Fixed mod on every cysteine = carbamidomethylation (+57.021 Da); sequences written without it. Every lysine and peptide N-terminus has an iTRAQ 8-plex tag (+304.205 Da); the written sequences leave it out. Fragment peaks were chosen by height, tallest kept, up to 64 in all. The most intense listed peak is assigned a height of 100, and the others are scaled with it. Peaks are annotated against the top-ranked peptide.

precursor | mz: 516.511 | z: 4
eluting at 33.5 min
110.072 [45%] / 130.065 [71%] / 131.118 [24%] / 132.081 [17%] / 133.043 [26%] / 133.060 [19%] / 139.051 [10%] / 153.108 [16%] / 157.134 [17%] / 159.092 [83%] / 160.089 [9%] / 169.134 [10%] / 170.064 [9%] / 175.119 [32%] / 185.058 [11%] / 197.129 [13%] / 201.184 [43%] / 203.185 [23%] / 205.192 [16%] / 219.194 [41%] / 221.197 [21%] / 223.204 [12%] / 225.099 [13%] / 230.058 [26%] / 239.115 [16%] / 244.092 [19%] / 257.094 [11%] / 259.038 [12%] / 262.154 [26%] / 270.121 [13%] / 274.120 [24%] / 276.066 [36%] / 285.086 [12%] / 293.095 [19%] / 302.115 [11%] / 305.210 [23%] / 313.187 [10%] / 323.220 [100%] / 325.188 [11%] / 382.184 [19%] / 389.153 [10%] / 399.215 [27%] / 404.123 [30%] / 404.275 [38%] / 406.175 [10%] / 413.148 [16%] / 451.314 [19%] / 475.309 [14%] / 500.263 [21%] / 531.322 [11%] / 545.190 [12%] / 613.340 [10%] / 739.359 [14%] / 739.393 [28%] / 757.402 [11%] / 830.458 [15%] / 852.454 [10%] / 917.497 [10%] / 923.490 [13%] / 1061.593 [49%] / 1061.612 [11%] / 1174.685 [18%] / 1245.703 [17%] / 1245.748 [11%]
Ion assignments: {"159.092": "W immonium", "110.072": "H immonium", "175.119": "y1", "739.393": "y7-H2O", "399.215": "y3", "133.043": "C(cam) immonium", "262.154": "y2", "500.263": "y4", "382.184": "y3-NH3", "757.402": "y7", "613.340": "y5"}
Proposed sequence: ICDQWDALGSLTHSR
Confidence: probable, 90%
Not ruled out: none close
PTMs: only the fixed ones; Organism: Felis catus; Stretches of unproven order: I1-L8, G9-S10

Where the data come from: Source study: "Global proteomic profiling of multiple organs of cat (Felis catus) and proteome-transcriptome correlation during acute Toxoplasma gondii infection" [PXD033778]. The sample under study is from Felis catus. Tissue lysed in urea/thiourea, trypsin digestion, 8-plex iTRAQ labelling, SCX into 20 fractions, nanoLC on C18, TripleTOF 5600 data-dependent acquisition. Sample details: time: 7 days post-infection. Protein cleavage by trypsin. Measured on TripleTOF 5600.